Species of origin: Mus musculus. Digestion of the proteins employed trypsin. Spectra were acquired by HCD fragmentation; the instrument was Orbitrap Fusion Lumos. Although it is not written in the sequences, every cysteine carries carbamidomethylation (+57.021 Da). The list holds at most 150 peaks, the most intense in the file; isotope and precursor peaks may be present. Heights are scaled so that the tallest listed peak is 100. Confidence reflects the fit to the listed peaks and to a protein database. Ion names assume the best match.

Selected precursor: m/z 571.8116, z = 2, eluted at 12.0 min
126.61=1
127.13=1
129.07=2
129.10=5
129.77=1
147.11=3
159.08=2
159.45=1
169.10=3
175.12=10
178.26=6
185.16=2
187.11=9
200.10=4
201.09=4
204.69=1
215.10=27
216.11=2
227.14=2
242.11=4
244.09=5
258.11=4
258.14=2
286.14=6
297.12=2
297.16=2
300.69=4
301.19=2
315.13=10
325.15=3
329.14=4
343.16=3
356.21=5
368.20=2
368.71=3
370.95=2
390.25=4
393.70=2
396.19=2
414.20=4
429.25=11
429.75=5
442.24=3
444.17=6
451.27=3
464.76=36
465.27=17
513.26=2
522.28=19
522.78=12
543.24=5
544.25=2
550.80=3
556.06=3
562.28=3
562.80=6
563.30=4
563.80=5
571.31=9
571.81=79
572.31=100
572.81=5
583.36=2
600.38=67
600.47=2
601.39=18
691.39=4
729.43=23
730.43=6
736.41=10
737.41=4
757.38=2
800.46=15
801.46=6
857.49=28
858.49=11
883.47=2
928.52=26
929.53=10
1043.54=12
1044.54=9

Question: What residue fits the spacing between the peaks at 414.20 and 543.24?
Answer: Difference 129.04, in line with glutamate (E) (residue mass 129.04).

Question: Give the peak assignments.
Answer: y1 175.12, y3 390.25, y5 600.38, y5^2+ 300.69, y6 729.43, y7 800.46, y8 857.49, y8^2+ 429.25, y9 928.52, y9^2+ 464.76, y10 1043.54, y10^2+ 522.28, b2 215.10, b3 286.14, b4 343.16, b5 414.20, b6 543.24, y5-NH3 583.36, y6-H2O^2+ 356.21, b4-H2O 325.15, b5-H2O 396.19, a2 187.11, a3 258.14, p-H2O^2+ 562.80, p^2+ 571.81, int. AG 129.07, int. AGA 200.10, int. AE 201.09, int. DAG 244.09, int. GAE 258.11, int. DAGA 315.13, int. AGAE 329.14, b2 M+1 216.11, y8^2+ M+1 429.75, y9^2+ M+1 465.27, y10^2+ M+1 522.78, b6 M+1 544.25, p-H2O^2+ M+1 563.30, p^2+ M+1 572.31, p^2+ M+2 572.81, y5 M+1 601.39, y6 M+1 730.43, y7 M+1 801.46, y8 M+1 858.49, y9 M+1 929.53, y10 M+1 1044.54

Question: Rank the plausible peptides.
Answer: VDAGAEPISKR (secure)

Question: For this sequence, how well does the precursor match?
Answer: The mass error is -0.4 ppm, as the calculated m/z is 571.8118.

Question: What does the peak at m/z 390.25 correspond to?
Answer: m/z 390.25 is due to y3, that is, the last 3 residues (SKR), charge 1+.

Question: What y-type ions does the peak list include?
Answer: y1, y3, y5, y6, y7, y8, y9 and y10.